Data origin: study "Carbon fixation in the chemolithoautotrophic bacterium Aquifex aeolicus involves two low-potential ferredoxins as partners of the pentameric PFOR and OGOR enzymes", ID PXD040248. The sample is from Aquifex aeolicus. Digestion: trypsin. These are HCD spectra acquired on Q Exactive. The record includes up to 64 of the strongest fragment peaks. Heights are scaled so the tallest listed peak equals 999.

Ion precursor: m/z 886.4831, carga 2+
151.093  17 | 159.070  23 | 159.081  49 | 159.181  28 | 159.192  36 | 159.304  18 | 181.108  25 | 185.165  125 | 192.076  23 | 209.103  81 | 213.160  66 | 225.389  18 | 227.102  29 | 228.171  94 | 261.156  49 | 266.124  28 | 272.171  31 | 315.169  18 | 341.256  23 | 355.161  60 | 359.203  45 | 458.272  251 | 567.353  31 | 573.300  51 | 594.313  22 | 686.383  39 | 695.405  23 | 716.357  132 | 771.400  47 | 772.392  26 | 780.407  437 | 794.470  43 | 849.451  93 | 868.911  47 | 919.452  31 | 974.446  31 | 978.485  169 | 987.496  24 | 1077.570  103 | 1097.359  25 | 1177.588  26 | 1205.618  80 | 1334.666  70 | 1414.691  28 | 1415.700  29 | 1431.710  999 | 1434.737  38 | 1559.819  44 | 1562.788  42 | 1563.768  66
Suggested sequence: LVKPEQVEYIDVSPR
Certainty: firm, 99%
Elemental formula: C80H130N20O25; Intensity explained: 80%; Bond coverage: 12 of 14; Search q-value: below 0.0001; Protein match: DNA-directed RNA polymerase subunit beta (rpoB, O67762); Residues: 725-739; Measured neutral mass: 1770.952 Da; Order taken from the database: L1-V2, P14-R15
Peak labels: a2 (185.165); b2 (213.160); int(PE) (227.102); int(VK) (228.171); y2 (272.171); b3 (341.256); int(PEQ) (355.161); y3 (359.203); y4 (458.272); b5 (567.353); y5 (573.300); y10-H2O++ (594.313); y6 (686.383); b6 (695.405); y12++ (716.357); y13-H2O++ (771.400); y13++ (780.407); b7 (794.470); y7 (849.451); y8 (978.485); y9 (1077.570); y10 (1205.618); y11 (1334.666); y12-NH3 (1414.691); y12-NH3 isotope (1415.700); y12 (1431.710); y13 (1559.819)